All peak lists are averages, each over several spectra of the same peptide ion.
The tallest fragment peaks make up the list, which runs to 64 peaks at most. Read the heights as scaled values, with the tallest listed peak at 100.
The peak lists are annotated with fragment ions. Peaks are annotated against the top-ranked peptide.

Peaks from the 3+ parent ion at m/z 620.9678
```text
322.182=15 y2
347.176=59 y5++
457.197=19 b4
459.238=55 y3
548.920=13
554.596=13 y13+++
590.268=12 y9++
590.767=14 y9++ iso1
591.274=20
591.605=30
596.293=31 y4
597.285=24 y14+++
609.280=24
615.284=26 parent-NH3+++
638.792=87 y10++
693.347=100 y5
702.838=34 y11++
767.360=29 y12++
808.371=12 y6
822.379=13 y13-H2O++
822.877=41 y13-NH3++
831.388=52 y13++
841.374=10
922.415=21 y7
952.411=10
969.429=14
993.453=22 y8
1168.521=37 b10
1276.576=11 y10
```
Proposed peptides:
#1 AQQEKPWANDPHHFR [confident, 99%]
Formula: C83H117N27O23
Intensity explained: 86%
Order not shown by the fragments: F14-R15

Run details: Sample: Zea mays. The spectra were recorded with CID fragmentation.